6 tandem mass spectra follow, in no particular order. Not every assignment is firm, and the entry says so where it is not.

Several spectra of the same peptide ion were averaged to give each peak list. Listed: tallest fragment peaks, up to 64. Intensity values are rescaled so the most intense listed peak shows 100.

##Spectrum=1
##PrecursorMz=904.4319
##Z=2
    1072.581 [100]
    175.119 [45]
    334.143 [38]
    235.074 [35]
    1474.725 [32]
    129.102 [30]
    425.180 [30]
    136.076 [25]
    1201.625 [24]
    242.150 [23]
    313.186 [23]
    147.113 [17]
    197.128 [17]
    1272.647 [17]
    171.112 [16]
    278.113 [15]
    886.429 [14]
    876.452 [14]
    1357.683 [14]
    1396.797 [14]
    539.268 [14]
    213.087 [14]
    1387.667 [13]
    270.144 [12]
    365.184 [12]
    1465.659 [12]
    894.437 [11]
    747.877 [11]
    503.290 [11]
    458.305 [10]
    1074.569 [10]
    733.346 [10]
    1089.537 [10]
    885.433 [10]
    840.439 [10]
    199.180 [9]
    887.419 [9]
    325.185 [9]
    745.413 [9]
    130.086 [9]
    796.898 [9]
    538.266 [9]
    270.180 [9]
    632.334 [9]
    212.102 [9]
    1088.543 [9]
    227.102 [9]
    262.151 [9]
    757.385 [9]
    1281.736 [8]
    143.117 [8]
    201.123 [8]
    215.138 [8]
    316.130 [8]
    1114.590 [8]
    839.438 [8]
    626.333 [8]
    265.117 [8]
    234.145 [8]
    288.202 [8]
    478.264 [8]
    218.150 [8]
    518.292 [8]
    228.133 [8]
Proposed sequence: M(+15.99)SVSDAEPVMLEQISR, probability 99%
What each peak is: y9 = 1072.581, y1 = 175.119, b3 = 334.143, b2 = 235.074, y13 = 1474.725, y10 = 1201.625, y11 = 1272.647, y7 = 876.452, b3-CH4SO = 270.144, y4 = 503.290, y6 = 745.413, y5 = 632.334, y2 = 262.151, b3-H2O = 316.130

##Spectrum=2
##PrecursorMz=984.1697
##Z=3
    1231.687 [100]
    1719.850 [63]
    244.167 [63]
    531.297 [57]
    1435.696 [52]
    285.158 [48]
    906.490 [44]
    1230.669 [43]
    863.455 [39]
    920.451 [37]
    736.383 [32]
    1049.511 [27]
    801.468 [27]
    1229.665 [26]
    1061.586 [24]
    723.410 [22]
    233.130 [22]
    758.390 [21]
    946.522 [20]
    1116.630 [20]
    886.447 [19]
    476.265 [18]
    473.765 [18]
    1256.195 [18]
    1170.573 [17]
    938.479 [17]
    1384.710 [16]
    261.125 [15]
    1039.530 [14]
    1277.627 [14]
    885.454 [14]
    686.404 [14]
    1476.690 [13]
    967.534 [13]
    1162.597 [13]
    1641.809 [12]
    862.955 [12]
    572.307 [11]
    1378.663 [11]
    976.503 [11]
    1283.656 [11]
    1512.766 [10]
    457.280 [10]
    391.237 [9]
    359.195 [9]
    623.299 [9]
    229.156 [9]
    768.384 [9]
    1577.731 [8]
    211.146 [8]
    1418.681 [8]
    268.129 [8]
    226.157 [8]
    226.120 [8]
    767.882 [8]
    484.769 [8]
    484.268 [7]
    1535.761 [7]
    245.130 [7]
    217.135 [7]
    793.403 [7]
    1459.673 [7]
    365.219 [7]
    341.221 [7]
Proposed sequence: NKIEAGYVAVGKN(+0.98)AVGTDLYQWDNVPK, probability 95%
What each peak is: y2 = 244.167, y12 = 1435.696, y8 = 1049.511, y6 = 758.390, y7 = 886.447, y10 = 1277.627, y9 = 1162.597, y5 = 572.307, y11 = 1378.663, y4 = 457.280, y13^2+ isotope = 768.384, y12-NH3 = 1418.681, y2-H2O = 226.157, b2-NH3 = 226.120, y13^2+ = 767.882

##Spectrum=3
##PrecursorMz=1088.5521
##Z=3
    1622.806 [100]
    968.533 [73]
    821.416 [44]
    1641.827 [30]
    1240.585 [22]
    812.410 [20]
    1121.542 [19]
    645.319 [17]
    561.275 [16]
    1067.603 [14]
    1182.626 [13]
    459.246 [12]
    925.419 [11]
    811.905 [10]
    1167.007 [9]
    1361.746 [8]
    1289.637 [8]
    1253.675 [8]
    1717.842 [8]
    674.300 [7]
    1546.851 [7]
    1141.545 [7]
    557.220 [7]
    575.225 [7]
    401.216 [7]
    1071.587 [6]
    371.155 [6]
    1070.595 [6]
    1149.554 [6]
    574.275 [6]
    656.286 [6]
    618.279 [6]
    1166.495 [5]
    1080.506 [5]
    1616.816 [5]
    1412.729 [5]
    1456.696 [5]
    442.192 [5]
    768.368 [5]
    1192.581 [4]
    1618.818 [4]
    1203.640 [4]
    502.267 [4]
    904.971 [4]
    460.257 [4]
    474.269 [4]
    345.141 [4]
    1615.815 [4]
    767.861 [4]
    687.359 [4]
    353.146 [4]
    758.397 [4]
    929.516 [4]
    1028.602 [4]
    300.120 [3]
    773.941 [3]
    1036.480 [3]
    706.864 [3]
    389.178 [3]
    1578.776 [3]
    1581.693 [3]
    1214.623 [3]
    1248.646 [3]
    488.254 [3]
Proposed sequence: (+42.01)-NLHEYQAKQLFARYGLPAPVGYAC(+57.02)TTPR, probability 60%
What each peak is: y15 = 1622.806, y15^2+ isotope = 812.410, y10 = 1121.542, y12^2+ = 645.319, y10^2+ = 561.275, y8 = 925.419, y15^2+ = 811.905, y12 = 1289.637, y11 = 1192.581, internal-QLFA = 460.257, y4 = 474.269, internal-PVGYA = 488.254

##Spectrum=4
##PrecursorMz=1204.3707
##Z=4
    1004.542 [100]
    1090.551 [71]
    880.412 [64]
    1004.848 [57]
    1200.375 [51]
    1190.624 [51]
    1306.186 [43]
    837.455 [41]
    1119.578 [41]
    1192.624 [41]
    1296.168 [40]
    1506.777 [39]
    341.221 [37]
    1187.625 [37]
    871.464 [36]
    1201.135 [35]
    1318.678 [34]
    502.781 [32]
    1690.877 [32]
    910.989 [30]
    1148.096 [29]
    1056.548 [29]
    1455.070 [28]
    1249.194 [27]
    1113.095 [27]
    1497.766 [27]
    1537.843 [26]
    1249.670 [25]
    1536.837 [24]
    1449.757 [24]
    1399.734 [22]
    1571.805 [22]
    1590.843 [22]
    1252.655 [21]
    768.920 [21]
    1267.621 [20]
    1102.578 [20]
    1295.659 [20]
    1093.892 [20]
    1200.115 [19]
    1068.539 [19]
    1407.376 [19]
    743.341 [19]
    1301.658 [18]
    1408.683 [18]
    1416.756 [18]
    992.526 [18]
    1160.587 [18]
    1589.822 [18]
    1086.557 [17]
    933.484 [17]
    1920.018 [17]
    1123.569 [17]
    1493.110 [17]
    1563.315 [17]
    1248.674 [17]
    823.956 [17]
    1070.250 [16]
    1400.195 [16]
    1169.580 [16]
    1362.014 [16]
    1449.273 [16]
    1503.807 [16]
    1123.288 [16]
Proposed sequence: NIILAAHTTHDHIVHFYQLSALDWVDITSALQADPTKASEMLK, probability 90%
What each peak is: y9 = 1004.542, parent-NH3^4+ isotope = 1200.375, y11 = 1190.624, b23^2+ = 1306.186, b15^2+ = 837.455, y10 = 1119.578, y24^2+ isotope = 1296.168, b3 = 341.221, b11 = 1187.625, y12 = 1318.678, y9^2+ = 502.781, y16 = 1690.877, b16^2+ = 910.989, b20-NH3^2+ = 1148.096, b18^2+ = 1056.548, b22^2+ isotope = 1249.194, b19^2+ = 1113.095, y27^2+ = 1497.766, b14 isotope = 1537.843, b14 = 1536.837, y15-H2O = 1571.805, y15 isotope = 1590.843, b14^2+ = 768.920, y20^2+ = 1102.578, y24^2+ = 1295.659, parent-NH3^4+ = 1200.115, y12-NH3 = 1301.658, b17^2+ = 992.526, y15 = 1589.822, b22^2+ = 1248.674

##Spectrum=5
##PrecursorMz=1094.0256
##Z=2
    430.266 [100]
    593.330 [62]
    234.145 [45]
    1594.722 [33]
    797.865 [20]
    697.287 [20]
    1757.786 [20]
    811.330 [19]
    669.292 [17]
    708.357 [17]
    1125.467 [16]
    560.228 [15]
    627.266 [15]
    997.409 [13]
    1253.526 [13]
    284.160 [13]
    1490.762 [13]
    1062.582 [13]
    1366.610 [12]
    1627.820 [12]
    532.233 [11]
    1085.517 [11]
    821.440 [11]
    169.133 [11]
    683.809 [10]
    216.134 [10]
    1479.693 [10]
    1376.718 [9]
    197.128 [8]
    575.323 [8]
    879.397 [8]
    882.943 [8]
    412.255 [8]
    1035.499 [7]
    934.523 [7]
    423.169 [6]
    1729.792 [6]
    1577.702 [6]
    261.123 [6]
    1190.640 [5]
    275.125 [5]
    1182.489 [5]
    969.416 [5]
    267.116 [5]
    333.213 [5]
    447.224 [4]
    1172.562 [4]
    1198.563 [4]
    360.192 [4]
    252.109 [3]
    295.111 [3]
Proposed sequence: MYQHHNWQGALLDYPVSK, probability 99%
What each peak is: y4 = 430.266, y5 = 593.330, y2 = 234.145, b13 = 1594.722, b13^2+ = 797.865, b5 = 697.287, b14 = 1757.786, b6 = 811.330, a5 = 669.292, y6 = 708.357, b8 = 1125.467, b4 = 560.228, b10^2+ = 627.266, b7 = 997.409, b10 = 1253.526, internal-PVS = 284.160, y13 = 1490.762, y10 = 1062.582, b11 = 1366.610, y14 = 1627.820, a4 = 532.233, parent-NH3^2+ = 1085.517, y7 = 821.440, internal-PV-CO = 169.133, b11^2+ = 683.809, y2-H2O = 216.134, b12 = 1479.693, y12 = 1376.718, internal-PV = 197.128, y5-H2O = 575.323, b14^2+ = 879.397, y15^2+ = 882.943, y4-H2O = 412.255, y8 = 934.523, b3 = 423.169, a14 = 1729.792, b13-NH3 = 1577.702, internal-YP = 261.123, y11 = 1190.640, internal-HH = 275.125, b9 = 1182.489, a7 = 969.416, a2 = 267.116, y3 = 333.213, internal-YPVS = 447.224, internal-YPV = 360.192, internal-HN = 252.109, b2 = 295.111

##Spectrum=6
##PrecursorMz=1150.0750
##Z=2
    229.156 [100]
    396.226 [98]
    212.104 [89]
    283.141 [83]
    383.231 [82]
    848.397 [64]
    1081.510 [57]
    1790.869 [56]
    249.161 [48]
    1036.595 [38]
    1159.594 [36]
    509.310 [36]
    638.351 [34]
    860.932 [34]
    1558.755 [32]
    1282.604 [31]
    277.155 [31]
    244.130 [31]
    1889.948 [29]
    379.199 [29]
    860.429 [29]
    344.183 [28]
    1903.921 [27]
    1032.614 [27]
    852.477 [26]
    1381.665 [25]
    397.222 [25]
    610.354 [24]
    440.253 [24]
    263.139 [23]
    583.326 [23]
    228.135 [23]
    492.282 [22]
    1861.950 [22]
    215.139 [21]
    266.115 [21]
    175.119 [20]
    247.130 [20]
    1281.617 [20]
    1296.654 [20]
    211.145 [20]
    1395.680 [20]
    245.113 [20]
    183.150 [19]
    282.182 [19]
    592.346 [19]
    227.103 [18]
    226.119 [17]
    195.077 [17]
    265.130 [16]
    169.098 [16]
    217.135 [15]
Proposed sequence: NPALITMFDRPTFSAGAVYID, probability 99%
What each peak is: b4 = 396.226, b2 = 212.104, b3 = 283.141, b17 = 1790.869, internal-YI-CO = 249.161, b10 = 1159.594, b5 = 509.310, b16^2+ isotope = 860.932, y14 = 1558.755, internal-YI = 277.155, b18 = 1889.948, b4-NH3 = 379.199, b16^2+ = 860.429, y17 = 1903.921, b6 = 610.354, internal-VY = 263.139, internal-GAV = 228.135, b5-NH3 = 492.282, a18 = 1861.950, internal-IT = 215.139, b3-NH3 = 266.115, y2 = 247.130, y12 = 1296.654, internal-PAL = 282.182, b6-H2O = 592.346, b2-NH3 = 195.077, b3-H2O = 265.130, internal-PA = 169.098

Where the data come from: The sample was obtained from Escherichia coli. The fragmentation method was HCD.